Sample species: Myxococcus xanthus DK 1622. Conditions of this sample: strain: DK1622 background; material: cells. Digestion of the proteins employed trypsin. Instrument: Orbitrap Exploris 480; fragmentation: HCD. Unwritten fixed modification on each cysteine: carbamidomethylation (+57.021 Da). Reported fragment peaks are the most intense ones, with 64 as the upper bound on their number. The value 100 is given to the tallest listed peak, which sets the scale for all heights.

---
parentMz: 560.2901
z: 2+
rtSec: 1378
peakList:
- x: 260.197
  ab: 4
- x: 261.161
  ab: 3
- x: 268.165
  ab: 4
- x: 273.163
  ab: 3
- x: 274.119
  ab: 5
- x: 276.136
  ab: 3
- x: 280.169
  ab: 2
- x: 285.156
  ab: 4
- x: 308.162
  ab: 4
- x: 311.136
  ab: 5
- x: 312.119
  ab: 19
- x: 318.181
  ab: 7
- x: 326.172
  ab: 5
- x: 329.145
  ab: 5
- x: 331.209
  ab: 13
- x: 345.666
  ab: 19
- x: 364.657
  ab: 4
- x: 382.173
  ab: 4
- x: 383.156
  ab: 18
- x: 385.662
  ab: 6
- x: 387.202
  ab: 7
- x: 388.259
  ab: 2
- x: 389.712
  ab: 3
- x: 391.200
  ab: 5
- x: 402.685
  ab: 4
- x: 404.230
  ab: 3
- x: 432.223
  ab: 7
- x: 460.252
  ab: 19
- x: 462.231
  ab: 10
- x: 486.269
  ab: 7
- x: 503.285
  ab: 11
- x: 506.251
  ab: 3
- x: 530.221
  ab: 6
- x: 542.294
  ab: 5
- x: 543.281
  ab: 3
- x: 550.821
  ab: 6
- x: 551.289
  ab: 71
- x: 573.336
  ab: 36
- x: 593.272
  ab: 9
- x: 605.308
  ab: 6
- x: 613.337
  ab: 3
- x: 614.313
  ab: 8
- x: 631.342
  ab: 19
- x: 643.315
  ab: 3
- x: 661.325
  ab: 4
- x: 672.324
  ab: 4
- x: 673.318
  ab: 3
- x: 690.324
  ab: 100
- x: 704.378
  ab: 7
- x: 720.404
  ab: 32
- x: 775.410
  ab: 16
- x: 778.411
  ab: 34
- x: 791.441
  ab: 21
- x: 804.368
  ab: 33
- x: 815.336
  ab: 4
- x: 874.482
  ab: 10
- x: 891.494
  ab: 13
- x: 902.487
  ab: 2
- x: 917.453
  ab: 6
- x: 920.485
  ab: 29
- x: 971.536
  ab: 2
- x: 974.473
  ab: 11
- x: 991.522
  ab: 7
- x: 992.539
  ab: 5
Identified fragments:
- 331.209: y_3
- 460.252: y_4
- 573.336: y_5
- 720.404: y_6
- 791.441: y_7
- 920.485: y_8
- 991.522: y_9
- 329.145: b_3
- 311.136: b_3-H2O
- 312.119: b_3-NH3
- 382.173: b_4-H2O
- 383.156: b_4-NH3
- 530.221: b_5-NH3
- 643.315: b_6-NH3
- 551.289: prec-H2O++
Putative peptide: QAEAFLEVGR
Estimated probability: 90%
Calculated mass: 1118.5720 Da
Cleavages seen: 7 of 9
Protein: PmbA/tldD protein (MXAN_2518, Q1D9D6)
Taxon: Myxococcus xanthus
Probably mixed in: FGLNPMASER (2+, m/z 561.27): b_3 318.181, b_4 432.223, y_4 462.231, y_5 593.272, y_6 690.324, y_7 804.368, y_8 917.453, y_9 974.473